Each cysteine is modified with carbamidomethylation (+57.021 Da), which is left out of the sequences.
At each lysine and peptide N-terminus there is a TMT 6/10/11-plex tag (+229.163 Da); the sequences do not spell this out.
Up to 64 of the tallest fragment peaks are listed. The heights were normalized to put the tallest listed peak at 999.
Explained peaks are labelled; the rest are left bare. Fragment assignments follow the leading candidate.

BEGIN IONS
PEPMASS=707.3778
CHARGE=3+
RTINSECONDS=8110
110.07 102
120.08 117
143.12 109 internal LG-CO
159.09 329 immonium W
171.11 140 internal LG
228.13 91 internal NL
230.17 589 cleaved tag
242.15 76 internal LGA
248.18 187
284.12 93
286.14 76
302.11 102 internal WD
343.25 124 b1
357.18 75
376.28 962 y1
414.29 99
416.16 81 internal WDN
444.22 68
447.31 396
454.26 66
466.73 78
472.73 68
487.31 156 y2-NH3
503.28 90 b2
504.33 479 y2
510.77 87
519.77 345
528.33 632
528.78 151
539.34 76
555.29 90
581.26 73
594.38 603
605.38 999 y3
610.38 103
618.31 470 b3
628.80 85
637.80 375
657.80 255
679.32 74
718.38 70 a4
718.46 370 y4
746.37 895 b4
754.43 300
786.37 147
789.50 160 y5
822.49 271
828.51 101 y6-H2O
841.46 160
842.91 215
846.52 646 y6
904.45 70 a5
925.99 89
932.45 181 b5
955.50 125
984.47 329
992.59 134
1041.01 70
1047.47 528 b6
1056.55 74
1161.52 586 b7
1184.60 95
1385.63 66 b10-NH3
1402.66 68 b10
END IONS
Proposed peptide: ICDQWDNLGALTQK
Chance of being right: 0.99
Chemical formula: C87[13C]8H152N22[15N]2O28S | Mass error: -1.0 ppm | Explained intensity: 57% | Neutral mass: 2119.112 Da | Stretches of unproven order: none

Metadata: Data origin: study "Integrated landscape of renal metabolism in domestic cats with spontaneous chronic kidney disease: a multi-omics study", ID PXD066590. The sample under study is from Felis catus. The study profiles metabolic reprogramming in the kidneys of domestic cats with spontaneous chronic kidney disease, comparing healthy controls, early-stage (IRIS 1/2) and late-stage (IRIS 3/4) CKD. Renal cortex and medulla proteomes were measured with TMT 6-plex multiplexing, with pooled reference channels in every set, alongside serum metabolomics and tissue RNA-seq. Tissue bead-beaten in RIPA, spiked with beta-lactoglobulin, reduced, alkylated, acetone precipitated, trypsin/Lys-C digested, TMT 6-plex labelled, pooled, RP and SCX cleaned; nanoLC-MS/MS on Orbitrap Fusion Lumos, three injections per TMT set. The sample: material: kidney medulla. Proteolysis was carried out with trypsin. Instrument | Orbitrap Fusion Lumos.